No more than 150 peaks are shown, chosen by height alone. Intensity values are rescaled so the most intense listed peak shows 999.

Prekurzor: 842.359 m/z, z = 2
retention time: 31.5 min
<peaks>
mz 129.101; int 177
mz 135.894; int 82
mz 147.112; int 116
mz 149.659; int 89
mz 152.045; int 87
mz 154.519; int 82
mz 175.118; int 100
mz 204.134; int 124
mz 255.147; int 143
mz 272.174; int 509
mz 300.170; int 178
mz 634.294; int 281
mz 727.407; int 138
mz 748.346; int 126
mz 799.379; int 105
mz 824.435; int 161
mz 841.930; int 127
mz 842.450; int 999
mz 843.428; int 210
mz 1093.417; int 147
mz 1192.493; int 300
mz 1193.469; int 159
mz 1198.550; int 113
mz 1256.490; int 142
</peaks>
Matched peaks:
a2: 272.174
y5: 634.294
b2: 300.170
y9: 1093.417
y10: 1256.490
y6: 748.346
y1: 175.118
Proposed peptide: WIQYDDDNPSM[Oxidation]QR
Confidence: 0.99
Alternative assignments: none in contention
Modifications: oxidation on M11; Molecular formula: C71H102N20O26S; Monoisotopic mass: 1682.6995 Da; Share of listed intensity explained: 32%; Cleavages seen: 6 of 12

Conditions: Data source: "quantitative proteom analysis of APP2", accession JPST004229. The biological source of the sample is Arabidopsis thaliana. Proteolysis was carried out with trypsin. Fragment spectra were generated by HCD and measured on Orbitrap Exploris 480.